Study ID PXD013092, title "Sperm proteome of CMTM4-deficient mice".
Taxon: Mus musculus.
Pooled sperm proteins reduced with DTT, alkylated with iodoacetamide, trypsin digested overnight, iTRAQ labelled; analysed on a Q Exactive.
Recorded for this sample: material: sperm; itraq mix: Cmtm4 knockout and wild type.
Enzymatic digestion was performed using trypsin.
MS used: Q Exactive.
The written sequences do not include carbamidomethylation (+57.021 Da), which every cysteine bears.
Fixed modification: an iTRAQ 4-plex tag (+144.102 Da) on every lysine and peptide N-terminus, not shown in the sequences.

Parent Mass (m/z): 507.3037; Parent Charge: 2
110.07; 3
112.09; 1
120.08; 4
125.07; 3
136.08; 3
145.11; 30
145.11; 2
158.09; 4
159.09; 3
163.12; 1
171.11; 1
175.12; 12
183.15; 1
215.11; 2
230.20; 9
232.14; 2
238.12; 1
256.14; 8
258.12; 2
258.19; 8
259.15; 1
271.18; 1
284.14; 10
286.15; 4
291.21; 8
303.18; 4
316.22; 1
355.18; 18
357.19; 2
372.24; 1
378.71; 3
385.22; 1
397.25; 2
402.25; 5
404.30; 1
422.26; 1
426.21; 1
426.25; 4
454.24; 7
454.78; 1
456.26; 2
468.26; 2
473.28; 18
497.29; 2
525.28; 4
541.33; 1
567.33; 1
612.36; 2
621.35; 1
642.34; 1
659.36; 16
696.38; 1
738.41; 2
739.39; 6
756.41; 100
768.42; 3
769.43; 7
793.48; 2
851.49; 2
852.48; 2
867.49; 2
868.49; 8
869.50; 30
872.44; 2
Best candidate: LPWAVAGR (99%)
Modified residues: only the fixed ones | Chemical formula: C45[13C]3H76N13[15N]O10 | Calculated mass: 1012.5940 Da | Error: -1.1 ppm | Explained intensity: 72% | Backbone bonds with an ion: 7 of 7 | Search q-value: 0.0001 | Protein: Saccharopine dehydrogenase-like oxidoreductase (Sccpdh, Q8R127) | Location: 40-47 | Order taken from the database: none
Identified fragments:
110.07; 3 unassigned
112.09; 1 imm R-NH3
120.08; 4 unassigned
125.07; 3 unassigned
136.08; 3 unassigned
145.11; 30 whole tag
145.11; 2 unassigned
158.09; 4 y1-NH3
159.09; 3 imm W
163.12; 1 unassigned
171.11; 1 int(AV)
175.12; 12 y1
183.15; 1 unassigned
215.11; 2 y2-NH3
230.20; 9 a1
232.14; 2 y2
238.12; 1 unassigned
256.14; 8 int(PW-CO)
258.12; 2 int(WA)
258.19; 8 b1
259.15; 1 unassigned
271.18; 1 unassigned
284.14; 10 int(PW)
286.15; 4 y3-NH3
291.21; 8 unassigned
303.18; 4 y3
316.22; 1 unassigned
355.18; 18 int(PWA)
357.19; 2 int(WAV)
372.24; 1 unassigned
378.71; 3 y7++
385.22; 1 y4-NH3
397.25; 2 unassigned
402.25; 5 y4
404.30; 1 unassigned
422.26; 1 unassigned
426.21; 1 unassigned
426.25; 4 unassigned
454.24; 7 int(PWAV)
454.78; 1 unassigned
456.26; 2 y5-NH3
468.26; 2 unassigned
473.28; 18 y5
497.29; 2 unassigned
525.28; 4 int(PWAVA)
541.33; 1 b3
567.33; 1 unassigned
612.36; 2 b4
621.35; 1 unassigned
642.34; 1 y6-NH3
659.36; 16 y6
696.38; 1 unassigned
738.41; 2 unassigned
739.39; 6 y7-NH3
756.41; 100 y7
768.42; 3 unassigned
769.43; 7 unassigned
793.48; 2 unassigned
851.49; 2 unassigned
852.48; 2 unassigned
867.49; 2 unassigned
868.49; 8 unassigned
869.50; 30 unassigned
872.44; 2 unassigned